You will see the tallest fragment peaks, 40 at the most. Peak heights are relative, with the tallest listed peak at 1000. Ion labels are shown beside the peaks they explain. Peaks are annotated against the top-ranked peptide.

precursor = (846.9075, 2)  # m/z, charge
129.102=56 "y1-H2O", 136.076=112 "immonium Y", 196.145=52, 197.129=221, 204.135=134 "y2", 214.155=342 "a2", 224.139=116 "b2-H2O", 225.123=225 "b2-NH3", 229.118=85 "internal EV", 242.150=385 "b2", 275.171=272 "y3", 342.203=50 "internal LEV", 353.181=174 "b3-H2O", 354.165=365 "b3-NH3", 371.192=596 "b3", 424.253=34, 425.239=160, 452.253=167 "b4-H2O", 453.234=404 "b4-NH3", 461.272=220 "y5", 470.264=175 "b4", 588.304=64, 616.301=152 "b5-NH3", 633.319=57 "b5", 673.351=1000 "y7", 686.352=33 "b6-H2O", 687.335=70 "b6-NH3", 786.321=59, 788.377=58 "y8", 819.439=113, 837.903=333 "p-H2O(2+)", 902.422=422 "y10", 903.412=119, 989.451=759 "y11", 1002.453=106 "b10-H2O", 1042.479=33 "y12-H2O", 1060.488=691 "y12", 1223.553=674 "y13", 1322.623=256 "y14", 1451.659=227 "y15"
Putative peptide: QLEVYASGGDPDSVAGK
Estimated probability: 99%
Monoisotopic mass: 1691.8002 Da | Mass error: +0.1 ppm | Neutral mass: 1691.800 Da

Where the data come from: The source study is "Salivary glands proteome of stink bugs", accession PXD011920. Sample details: material: salivary glands (mature females); extract: soluble protein, trypsin digest. The enzyme used for digestion was trypsin. The mass spectrometer was Q Exactive Plus.